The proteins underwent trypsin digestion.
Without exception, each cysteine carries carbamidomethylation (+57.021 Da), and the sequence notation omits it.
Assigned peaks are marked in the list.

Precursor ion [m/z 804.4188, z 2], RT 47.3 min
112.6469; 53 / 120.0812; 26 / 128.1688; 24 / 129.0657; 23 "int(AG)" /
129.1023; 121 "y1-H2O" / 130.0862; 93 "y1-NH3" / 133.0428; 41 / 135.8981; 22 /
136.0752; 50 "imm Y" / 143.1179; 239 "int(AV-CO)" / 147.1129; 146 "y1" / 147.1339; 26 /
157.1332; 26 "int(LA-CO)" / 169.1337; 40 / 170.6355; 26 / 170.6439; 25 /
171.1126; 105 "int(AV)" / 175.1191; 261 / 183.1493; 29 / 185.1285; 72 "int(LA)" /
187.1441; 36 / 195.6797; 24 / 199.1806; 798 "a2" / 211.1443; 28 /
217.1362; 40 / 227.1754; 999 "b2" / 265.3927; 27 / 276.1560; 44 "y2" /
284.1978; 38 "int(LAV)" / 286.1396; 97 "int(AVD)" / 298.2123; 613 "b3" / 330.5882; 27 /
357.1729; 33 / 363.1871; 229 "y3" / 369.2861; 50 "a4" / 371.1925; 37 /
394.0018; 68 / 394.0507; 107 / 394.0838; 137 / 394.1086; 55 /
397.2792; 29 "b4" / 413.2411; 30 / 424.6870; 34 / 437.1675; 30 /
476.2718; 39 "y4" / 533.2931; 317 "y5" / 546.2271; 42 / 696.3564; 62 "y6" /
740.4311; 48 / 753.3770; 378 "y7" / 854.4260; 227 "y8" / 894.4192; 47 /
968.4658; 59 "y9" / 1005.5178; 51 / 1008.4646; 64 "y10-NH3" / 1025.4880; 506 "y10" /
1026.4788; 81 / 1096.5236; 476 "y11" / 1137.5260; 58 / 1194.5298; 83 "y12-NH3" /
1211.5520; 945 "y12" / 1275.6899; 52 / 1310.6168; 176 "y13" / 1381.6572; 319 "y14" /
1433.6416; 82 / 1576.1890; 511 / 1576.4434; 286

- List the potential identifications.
  LLAVDAGNTGYGISEK
Match confidence: very strong
Lower-ranked matches: n/a

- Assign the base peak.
  m/z 227.1754: b2, the first 2 residues (LL), charge 1+.

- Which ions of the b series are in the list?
  b2, b3 and b4.